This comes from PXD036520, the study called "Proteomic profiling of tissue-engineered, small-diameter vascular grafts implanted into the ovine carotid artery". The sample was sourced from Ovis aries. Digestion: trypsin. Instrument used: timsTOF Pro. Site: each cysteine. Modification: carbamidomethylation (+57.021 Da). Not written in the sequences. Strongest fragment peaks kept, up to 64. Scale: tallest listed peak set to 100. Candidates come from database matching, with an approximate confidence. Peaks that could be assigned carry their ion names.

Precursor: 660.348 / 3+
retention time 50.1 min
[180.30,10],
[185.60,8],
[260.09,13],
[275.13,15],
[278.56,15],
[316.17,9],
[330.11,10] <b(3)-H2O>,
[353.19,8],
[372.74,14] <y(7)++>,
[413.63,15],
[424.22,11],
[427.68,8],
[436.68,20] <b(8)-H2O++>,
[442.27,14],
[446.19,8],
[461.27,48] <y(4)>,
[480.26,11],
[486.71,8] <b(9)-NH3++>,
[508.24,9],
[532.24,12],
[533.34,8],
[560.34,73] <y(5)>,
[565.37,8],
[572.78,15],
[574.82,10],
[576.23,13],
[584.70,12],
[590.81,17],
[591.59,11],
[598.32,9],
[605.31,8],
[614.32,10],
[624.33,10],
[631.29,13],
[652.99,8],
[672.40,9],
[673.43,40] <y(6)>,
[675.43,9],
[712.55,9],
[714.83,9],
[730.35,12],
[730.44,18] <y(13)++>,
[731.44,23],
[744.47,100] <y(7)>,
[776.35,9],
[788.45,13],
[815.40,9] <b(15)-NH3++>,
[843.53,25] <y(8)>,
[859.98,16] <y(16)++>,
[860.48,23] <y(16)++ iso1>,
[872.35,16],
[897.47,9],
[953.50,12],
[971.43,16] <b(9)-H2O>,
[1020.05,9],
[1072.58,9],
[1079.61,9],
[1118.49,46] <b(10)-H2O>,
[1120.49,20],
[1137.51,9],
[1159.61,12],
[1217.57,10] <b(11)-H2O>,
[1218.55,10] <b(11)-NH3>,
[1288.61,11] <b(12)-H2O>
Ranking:
#1 EMSGDVRDVFVAIVQSVK, 0.90
Elemental formula: C86H143N23O28S
Calculated monoisotopic mass: 1978.0194 Da
Backbone bonds with an ion: 7 of 17
Measured neutral mass: 1978.022 Da